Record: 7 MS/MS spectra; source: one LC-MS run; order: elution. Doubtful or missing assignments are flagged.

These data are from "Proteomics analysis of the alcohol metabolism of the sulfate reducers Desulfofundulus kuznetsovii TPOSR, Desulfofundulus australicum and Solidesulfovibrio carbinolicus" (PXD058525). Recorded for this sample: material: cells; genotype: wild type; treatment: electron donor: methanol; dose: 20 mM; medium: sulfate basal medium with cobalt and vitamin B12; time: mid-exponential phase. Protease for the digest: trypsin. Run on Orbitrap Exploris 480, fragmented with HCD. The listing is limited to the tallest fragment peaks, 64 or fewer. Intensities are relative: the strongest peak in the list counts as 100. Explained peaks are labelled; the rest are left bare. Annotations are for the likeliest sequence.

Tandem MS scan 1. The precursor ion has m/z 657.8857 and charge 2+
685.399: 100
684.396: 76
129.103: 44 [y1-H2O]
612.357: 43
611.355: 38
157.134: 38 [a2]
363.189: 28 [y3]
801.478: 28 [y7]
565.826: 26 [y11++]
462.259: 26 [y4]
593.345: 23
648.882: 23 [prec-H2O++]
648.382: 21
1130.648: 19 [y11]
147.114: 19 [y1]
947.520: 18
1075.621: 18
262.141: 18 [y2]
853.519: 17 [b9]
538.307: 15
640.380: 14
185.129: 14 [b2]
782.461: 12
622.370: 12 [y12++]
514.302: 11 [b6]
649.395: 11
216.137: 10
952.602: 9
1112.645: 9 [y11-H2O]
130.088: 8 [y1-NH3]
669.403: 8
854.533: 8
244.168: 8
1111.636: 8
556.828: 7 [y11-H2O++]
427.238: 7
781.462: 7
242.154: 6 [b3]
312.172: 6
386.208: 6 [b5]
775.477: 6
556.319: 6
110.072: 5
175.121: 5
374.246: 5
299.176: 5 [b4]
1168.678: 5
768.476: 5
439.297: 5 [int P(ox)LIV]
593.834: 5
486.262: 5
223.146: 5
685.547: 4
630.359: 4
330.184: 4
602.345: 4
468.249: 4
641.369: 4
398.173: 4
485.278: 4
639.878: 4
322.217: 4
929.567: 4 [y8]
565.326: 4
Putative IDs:
1. ALGGSKP(ox)LIVTDK, likely

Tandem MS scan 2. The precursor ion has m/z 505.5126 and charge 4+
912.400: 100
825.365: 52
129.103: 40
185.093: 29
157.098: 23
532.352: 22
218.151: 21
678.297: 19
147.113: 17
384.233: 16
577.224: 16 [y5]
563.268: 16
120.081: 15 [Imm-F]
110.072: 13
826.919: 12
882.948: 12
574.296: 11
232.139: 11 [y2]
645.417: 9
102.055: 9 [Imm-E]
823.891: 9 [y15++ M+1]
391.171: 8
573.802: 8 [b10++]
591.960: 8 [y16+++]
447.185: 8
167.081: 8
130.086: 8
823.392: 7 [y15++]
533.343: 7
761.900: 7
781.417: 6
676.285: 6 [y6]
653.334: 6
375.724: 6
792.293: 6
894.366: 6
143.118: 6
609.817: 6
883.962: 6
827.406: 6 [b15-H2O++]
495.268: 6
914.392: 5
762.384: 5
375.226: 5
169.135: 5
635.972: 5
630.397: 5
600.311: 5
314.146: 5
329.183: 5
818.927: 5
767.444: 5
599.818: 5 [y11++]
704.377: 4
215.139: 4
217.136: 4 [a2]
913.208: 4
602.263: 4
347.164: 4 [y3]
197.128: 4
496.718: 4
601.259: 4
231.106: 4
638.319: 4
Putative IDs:
1. LMKENGFGRLPVVDDDGR as its M+1 isotope, likely

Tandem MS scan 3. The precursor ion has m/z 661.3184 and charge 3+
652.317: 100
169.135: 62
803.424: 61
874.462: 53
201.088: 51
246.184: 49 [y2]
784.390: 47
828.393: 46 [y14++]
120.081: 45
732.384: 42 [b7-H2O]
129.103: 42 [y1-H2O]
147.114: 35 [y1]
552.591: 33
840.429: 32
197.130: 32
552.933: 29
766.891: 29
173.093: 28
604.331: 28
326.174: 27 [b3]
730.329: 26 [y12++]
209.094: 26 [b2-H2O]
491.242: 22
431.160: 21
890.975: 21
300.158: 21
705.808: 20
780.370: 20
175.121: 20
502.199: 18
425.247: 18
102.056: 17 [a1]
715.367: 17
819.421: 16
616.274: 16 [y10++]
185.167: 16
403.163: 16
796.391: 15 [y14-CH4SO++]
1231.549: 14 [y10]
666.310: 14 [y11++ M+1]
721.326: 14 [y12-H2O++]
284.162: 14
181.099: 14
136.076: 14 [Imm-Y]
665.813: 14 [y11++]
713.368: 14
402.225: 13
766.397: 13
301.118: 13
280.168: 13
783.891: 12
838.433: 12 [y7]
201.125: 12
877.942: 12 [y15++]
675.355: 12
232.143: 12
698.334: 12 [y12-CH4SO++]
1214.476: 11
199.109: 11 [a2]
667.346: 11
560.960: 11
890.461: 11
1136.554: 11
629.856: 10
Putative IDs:
1. EPVPVEVMDM(ox)YGEKDVK as its M+1 isotope, likely
2. EPVPVEVM(ox)DMYGEKDVK as its M+1 isotope, long shot

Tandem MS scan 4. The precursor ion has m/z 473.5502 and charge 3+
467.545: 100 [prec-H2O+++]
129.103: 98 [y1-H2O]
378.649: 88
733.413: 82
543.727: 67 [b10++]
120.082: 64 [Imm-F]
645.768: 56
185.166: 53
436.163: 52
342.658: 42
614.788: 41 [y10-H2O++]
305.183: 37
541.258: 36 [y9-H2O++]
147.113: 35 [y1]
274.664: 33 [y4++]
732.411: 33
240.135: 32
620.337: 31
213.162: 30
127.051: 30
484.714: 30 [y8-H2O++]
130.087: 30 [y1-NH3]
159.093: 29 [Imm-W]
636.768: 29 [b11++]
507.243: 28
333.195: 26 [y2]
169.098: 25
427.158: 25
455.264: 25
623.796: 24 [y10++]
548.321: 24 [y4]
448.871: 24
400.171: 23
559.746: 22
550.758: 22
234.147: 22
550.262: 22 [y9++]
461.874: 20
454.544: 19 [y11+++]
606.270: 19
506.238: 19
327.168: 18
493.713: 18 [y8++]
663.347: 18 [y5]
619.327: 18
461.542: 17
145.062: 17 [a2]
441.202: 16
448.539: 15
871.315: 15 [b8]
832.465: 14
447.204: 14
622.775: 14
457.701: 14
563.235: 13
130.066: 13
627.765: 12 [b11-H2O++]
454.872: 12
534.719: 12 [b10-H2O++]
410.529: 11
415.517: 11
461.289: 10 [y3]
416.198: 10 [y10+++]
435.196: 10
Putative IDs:
1. GDFLGLDDSKWK plus a calcium ion in place of two protons (+37.947 Da), site not determined, very likely

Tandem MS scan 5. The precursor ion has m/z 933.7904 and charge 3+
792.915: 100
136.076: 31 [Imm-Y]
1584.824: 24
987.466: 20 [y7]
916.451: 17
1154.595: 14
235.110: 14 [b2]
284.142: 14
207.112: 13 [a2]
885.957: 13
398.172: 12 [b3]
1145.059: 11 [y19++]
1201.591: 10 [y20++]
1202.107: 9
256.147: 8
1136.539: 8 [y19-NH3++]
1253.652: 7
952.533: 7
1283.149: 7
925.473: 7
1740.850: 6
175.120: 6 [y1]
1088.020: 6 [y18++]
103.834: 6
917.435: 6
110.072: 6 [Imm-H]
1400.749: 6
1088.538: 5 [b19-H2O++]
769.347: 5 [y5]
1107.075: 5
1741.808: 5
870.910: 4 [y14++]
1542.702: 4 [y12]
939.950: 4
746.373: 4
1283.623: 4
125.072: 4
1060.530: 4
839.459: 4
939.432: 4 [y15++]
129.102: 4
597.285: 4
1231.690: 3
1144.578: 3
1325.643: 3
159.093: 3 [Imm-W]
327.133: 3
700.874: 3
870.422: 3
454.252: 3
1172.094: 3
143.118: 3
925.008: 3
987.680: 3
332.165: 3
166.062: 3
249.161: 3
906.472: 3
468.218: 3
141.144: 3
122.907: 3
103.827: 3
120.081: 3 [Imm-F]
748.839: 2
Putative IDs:
1. AYYLNSIPHPTPESQ(deam)IAFYNWMR, likely

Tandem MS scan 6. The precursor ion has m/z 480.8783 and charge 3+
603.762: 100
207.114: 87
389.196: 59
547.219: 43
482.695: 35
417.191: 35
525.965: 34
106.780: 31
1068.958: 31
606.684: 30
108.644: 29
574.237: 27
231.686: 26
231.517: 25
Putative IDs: not identified

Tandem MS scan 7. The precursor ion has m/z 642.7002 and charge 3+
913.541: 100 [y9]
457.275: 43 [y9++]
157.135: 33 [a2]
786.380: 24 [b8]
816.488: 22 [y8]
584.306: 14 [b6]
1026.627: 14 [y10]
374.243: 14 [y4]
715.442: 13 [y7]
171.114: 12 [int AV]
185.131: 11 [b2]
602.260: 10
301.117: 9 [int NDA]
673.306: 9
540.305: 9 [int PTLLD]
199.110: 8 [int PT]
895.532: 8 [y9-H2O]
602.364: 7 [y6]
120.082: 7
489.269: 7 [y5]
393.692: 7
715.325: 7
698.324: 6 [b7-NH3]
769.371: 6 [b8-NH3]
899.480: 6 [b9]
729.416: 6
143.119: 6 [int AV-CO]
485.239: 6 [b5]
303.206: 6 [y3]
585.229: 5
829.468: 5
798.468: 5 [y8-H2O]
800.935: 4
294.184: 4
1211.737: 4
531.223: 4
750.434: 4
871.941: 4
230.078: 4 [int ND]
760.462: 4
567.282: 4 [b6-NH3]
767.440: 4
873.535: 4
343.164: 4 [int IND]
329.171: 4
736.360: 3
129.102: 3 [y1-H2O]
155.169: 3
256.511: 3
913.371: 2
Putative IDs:
1. AINDAVMAILPTLLDAGVK as its M+1 isotope, near certain